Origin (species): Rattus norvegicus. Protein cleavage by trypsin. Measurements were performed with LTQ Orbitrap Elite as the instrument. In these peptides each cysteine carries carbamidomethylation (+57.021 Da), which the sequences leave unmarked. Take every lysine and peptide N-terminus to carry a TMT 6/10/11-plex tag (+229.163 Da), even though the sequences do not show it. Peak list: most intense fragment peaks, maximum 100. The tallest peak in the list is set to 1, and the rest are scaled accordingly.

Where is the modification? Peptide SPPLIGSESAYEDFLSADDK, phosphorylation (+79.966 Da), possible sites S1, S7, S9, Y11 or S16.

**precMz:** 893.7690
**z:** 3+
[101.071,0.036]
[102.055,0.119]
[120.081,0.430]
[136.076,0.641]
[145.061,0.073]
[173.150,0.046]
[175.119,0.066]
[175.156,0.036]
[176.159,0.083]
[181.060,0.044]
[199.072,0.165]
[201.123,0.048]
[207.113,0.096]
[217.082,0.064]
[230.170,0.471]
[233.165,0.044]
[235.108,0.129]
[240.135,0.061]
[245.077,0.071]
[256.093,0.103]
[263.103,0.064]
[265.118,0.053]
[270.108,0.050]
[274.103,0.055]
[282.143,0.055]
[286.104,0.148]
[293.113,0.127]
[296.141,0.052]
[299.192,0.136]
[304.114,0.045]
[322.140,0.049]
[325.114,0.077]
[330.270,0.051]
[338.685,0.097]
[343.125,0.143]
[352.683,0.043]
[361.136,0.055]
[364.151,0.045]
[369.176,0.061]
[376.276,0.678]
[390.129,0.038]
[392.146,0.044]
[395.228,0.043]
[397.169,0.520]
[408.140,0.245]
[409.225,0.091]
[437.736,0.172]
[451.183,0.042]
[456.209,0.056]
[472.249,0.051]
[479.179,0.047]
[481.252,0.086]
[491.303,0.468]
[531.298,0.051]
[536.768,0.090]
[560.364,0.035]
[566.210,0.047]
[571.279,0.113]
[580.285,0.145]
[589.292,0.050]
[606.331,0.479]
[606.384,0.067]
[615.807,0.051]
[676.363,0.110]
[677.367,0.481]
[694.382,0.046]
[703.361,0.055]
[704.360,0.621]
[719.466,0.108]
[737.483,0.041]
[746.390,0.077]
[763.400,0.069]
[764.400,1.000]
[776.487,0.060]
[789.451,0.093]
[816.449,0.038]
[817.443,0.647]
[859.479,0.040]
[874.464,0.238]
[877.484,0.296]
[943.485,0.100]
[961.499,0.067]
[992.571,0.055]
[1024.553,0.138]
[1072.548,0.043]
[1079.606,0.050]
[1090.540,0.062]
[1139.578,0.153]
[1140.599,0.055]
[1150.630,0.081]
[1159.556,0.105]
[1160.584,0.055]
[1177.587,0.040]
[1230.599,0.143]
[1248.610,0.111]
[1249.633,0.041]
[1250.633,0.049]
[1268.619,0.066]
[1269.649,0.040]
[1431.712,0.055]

The answer is S1, corresponding to S(+79.97)PPLIGSESAYEDFLSADDK. Ion(s) b1 at 397.169, b4 at 704.360 and b5 at 817.443: match for S1, no match for S7. b1 at 397.169, b4 at 704.360 and b5 at 817.443 can be matched with the modification on S1, but not with it on S9. A fit to b1 at 397.169, b4 at 704.360 and b5 at 817.443 is obtained with S1 and not with Y11.

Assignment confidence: 0.99
Annotation: 376.276 [y1] | 491.303 [y2] | 606.331 [y3] | 677.367 [y4] | 764.400 [y5] | 877.484 [y6] | 1024.553 [y7] | 1139.578 [y8] | 1268.619 [y9] | 397.169 [b1] | 704.360 [b4] | 817.443 [b5] | 874.464 [b6] | 961.499 [b7] | 1090.540 [b8] | 1248.610 [b10] | 746.390 [y5-H2O] | 859.479 [y6-H2O] | 606.384 [b4-H3PO4] | 719.466 [b5-H3PO4] | 776.487 [b6-H3PO4] | 943.485 [b7-H2O] | 992.571 [b8-H3PO4] | 1159.556 [b9-H2O] | 1150.630 [b10-H3PO4] | 1230.599 [b10-H2O] | 369.176 [a1] | 676.363 [a4] | 789.451 [a5] | 145.061 [int GS] | 199.072 [int SE-H2O] | 201.123 [int LS] | 207.113 [int AY-CO] | 217.082 [int SE] | 235.108 [int AY] | 245.077 [int ED] | 256.093 [int GSE-H2O] | 263.103 [int DF] | 265.118 [int YE-CO] | 274.103 [int GSE] | 286.104 [int SES-H2O] | 293.113 [int YE] | 304.114 [int SES] | 322.140 [int SAY] | 361.136 [int GSES] | 364.151 [int AYE] | 390.129 [int YED-H2O] | 392.146 [int EDF] | 408.140 [int YED] | 451.183 [int ESAY] | 479.179 [int AYED] | 102.055 [imm E] | 120.081 [imm F] | 136.076 [imm Y] | 230.170 [intact tag]